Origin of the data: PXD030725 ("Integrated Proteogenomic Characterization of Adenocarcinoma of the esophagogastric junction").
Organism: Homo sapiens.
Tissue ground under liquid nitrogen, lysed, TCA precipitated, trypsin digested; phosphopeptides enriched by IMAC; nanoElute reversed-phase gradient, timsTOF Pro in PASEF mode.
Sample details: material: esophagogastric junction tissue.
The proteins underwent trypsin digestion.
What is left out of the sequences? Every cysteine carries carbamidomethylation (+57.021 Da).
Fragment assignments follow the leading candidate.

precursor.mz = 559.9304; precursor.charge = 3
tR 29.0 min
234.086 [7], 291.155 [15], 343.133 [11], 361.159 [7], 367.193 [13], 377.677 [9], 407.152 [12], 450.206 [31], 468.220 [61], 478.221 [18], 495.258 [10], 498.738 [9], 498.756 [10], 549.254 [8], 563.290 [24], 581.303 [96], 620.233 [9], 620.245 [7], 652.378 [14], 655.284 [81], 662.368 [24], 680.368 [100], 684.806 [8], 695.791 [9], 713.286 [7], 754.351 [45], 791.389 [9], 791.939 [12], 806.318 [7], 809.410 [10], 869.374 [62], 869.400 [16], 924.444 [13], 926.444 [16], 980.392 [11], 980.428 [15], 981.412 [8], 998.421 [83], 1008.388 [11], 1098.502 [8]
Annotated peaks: 291.155 [b6++] | 367.193 [y3+] | 377.677 [y6++] | 450.206 [b5-H2O+] | 468.220 [b5+] | 478.221 [y4-NH3+] | 495.258 [y4+] | 549.254 [y9++] | 563.290 [b6-H2O+] | 581.303 [b6+] | 652.378 [a7+] | 655.284 [y5+] | 662.368 [b7-H2O+] | 680.368 [b7+] | 684.806 [b13++] | 754.351 [y6+] | 809.410 [b8+] | 869.374 [y7+] | 924.444 [b9+] | 980.428 [y8-H2O+] | 981.412 [y8-NH3+] | 998.421 [y8+]
Sequences that fit:
1. GHTTALVEDVCQGYK | 99%
Modifications: only the fixed ones
Elemental formula: C71H112N20O25S
Error: -8.0 ppm
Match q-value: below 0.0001
Protein: E3 ubiquitin-protein ligase TRIM38 (TRIM38, O00635)
Taxon: Homo sapiens